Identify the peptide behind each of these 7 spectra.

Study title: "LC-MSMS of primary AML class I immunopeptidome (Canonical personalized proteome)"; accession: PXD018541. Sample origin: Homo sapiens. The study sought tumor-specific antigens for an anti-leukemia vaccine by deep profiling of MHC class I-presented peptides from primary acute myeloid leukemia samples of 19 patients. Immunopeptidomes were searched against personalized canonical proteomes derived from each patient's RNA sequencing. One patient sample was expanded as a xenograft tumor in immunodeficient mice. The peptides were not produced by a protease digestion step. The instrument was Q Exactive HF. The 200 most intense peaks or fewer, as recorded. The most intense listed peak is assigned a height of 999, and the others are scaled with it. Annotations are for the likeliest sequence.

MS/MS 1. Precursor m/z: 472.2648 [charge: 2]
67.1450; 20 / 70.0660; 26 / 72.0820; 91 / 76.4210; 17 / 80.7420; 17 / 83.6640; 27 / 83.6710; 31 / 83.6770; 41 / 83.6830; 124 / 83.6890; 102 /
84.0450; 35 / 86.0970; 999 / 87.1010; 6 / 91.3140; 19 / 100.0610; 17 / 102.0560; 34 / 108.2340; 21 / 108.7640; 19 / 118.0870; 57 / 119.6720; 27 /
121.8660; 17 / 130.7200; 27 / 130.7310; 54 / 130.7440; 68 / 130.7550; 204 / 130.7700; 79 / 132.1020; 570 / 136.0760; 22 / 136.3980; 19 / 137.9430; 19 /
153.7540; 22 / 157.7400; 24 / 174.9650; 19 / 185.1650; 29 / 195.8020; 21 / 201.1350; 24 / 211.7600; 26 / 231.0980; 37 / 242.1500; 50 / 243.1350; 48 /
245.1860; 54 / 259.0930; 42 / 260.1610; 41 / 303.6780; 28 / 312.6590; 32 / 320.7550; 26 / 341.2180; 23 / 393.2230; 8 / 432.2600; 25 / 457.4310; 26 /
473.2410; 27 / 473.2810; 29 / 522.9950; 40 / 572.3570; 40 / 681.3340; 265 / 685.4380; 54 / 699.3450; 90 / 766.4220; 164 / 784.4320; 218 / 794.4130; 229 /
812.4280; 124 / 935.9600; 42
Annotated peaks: immonium E-H2O 84.0450, immonium L/I 86.0970, immonium L/I isotope 87.1010, a1 102.0560, y1 132.1020, a2 231.0980, internal EI 243.1350, y2 245.1860, b2 259.0930, b6-H2O++ 312.6590, y4-H2O 341.2180, y6 572.3570, b7-H2O 681.3340, y7 685.4380, b7 699.3450, a8 784.4320, b8-H2O 794.4130, b8 812.4280
What it could be:
1) EEIRGGGLL, probability 0.95

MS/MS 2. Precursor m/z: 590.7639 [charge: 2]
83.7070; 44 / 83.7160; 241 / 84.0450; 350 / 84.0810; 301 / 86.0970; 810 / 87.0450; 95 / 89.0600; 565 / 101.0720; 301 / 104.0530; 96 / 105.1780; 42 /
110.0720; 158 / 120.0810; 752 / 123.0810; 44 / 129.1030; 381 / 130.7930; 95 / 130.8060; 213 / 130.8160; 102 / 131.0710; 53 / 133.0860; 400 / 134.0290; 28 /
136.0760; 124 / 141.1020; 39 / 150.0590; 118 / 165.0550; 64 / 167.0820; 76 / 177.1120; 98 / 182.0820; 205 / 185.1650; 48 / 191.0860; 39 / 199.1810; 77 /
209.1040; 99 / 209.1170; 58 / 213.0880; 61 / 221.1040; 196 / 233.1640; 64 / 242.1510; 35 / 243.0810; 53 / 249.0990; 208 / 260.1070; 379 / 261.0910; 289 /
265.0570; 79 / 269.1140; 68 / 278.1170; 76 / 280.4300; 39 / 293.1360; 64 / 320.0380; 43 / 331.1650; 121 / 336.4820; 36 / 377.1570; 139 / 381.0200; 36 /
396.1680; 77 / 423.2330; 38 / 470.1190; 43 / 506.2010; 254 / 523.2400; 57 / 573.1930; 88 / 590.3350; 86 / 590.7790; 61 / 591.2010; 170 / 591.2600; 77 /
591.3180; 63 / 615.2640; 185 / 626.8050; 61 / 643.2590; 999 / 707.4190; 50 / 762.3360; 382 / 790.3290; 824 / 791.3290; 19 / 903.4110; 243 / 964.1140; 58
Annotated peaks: a1 84.0450, immonium L/I 86.0970, immonium Q 101.0720, immonium M 104.0530, immonium H 110.0720, immonium F 120.0810, y1 150.0590, a2 221.1040, internal IQ 242.1510, b2 249.0990, y2-H2O 260.1070, y2-NH3 261.0910, y2 278.1170, b3 377.1570, b4 506.2010, a5 615.2640, b5 643.2590, a6 762.3360, b6 790.3290, b6 isotope 791.3290, b7 903.4110
What it could be:
1) (-17.03)-QHQEHFIQM, probability 0.99

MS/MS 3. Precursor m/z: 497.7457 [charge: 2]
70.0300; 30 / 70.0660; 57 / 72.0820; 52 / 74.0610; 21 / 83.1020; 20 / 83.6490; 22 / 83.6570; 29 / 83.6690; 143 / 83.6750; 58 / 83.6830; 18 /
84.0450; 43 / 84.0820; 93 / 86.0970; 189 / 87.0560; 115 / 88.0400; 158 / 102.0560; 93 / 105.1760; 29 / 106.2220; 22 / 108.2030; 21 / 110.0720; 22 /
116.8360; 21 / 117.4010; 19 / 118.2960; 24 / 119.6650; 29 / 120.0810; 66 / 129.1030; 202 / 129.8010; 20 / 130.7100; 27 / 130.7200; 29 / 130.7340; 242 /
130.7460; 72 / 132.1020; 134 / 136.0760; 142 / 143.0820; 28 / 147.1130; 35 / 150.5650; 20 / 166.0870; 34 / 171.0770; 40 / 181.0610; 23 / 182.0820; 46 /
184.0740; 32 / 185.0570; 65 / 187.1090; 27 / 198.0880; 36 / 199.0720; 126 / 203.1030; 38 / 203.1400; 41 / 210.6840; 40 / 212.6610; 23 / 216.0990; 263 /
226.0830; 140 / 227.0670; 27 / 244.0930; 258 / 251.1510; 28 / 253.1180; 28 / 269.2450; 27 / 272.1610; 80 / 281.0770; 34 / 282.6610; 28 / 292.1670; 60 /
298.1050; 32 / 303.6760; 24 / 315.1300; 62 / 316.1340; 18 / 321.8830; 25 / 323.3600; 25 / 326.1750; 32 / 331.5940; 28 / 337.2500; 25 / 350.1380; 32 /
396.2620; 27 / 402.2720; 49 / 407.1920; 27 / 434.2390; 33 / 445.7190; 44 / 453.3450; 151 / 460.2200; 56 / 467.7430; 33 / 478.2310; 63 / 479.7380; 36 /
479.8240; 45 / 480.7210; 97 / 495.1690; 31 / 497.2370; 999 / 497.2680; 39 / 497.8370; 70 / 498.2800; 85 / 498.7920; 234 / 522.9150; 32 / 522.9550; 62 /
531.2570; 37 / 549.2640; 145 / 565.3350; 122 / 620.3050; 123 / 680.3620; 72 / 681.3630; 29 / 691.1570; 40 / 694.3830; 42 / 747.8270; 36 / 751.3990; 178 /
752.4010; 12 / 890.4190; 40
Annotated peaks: immonium E-H2O 84.0450, immonium K-NH3 84.0820, immonium L/I 86.0970, a1 87.0560, immonium D 88.0400, immonium E 102.0560, y1 132.1020, immonium Y 136.0760, y2 203.1400, a2 216.0990, b2-H2O 226.0830, b2-NH3 227.0670, b2 244.0930, b3-NH3 298.1050, b3 315.1300, b3 isotope 316.1340, internal ADY 350.1380, y4 402.2720, internal DYK 407.1920, internal YKAA 434.2390, internal ADYK 478.2310, y5 565.3350, y6 680.3620, y6 isotope 681.3630, y7 751.3990, y7 isotope 752.4010
What it could be:
1) NEADYKAAL, probability 0.99

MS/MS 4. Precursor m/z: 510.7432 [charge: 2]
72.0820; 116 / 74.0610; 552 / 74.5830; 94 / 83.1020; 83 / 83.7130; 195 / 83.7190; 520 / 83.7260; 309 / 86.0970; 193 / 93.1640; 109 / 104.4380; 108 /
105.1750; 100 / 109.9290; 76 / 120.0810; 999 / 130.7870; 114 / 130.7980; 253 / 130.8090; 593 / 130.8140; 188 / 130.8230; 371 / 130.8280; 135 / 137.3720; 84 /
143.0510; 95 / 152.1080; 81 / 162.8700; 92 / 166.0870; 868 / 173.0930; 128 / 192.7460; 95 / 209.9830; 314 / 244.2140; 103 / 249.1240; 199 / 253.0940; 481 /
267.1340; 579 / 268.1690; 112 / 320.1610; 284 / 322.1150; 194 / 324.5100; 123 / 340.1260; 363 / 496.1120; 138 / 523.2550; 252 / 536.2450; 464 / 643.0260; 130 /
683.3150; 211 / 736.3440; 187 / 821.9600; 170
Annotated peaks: immonium V 72.0820, immonium T 74.0610, immonium F 120.0810, y1 166.0870, internal AT 173.0930, y2-H2O 249.1240, b2 253.0940, y2 267.1340, y3-H2O 320.1610, b3-H2O 322.1150, b3 340.1260, b5 536.2450, b6 683.3150, b7-H2O 736.3440
What it could be:
1) DHSPVFATF, probability 0.99

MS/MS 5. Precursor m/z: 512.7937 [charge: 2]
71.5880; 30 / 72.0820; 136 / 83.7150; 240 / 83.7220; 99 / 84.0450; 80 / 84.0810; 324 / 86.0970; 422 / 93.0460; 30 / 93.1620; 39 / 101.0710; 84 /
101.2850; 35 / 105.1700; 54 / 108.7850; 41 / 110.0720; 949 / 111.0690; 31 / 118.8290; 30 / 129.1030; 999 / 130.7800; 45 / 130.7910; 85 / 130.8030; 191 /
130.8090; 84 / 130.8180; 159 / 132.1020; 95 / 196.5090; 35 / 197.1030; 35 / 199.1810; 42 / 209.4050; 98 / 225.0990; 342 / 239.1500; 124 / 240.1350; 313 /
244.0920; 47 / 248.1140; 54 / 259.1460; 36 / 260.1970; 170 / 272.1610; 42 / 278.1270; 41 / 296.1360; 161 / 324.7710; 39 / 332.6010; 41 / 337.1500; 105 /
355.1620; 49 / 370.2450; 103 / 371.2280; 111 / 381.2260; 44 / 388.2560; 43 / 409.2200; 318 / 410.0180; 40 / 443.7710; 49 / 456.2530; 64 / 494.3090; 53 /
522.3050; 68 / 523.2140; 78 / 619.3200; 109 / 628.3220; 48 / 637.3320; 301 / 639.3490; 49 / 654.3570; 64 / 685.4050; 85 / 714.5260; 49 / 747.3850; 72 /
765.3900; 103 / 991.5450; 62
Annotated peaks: immonium Q-NH3 84.0450, immonium K-NH3 84.0810, immonium L/I 86.0970, immonium Q 101.0710, immonium H 110.0720, y1 132.1020, a2 197.1030, b2 225.0990, internal DQ 244.0920, y2 260.1970, internal SAI 272.1610, b3-H2O 278.1270, b3 296.1360, y3-H2O 370.2450, y3-NH3 371.2280, a4 381.2260, y3 388.2560, b4 409.2200, a5 494.3090, b5 522.3050, b6-H2O 619.3200, b6 637.3320, b7-H2O 747.3850, b7 765.3900
What it could be:
1) HSAILDQKL, probability 0.99

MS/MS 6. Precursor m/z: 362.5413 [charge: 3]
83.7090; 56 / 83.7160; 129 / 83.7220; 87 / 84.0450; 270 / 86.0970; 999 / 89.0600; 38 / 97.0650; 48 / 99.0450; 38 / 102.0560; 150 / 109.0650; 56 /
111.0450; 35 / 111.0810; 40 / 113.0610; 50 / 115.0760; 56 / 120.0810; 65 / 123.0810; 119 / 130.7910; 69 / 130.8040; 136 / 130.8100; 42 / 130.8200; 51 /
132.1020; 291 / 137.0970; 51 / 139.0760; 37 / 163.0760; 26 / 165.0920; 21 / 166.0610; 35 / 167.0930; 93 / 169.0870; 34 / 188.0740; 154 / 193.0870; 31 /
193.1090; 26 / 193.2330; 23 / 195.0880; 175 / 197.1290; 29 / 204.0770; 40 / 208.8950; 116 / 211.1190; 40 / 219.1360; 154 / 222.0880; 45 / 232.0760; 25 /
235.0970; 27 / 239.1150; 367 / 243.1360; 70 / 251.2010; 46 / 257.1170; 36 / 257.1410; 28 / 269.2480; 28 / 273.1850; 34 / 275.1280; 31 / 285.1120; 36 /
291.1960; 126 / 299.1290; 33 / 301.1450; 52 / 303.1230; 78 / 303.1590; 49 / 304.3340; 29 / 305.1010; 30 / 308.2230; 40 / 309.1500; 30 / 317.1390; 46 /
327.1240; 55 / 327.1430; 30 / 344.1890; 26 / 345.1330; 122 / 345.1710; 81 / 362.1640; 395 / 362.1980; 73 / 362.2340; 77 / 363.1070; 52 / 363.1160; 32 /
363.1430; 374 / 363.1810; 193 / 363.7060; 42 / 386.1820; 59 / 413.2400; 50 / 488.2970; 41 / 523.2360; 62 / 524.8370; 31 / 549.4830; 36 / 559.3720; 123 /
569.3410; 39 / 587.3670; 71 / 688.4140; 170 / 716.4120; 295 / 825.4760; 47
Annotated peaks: immonium E-H2O 84.0450, immonium L/I 86.0970, immonium E 102.0560, immonium F 120.0810, y1 132.1020, a2 211.1190, b2 239.1150, y2-H2O 243.1360, b3 386.1820, b7++ 413.2400, internal FIRA 488.2970, y5-H2O 569.3410, b7 825.4760
What it could be:
1) THFIRAVEL, probability 0.98

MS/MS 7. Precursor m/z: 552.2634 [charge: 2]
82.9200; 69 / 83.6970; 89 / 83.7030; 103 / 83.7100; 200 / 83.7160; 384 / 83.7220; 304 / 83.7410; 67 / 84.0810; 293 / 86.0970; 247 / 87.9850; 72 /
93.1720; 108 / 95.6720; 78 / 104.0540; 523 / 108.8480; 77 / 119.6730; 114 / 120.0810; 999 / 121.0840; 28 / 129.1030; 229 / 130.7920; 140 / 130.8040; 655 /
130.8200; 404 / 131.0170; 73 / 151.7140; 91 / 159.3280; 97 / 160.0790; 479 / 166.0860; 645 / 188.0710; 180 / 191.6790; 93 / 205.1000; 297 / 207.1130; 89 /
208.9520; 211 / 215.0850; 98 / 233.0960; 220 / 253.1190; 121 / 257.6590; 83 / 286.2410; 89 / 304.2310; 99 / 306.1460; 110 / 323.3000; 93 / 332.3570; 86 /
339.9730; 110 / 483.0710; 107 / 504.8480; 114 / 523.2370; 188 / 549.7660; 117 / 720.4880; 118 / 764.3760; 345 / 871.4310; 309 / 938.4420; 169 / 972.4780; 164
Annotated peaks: immonium L/I 86.0970, immonium M 104.0540, immonium F 120.0810, immonium F isotope 121.0840, y1 166.0860, a2 205.1000, b2-H2O 215.0850, b2 233.0960, y2 253.1190, b6 764.3760, y7 871.4310, b8 938.4420, y8 972.4780
What it could be:
1) MTIRFDSSF, probability 0.99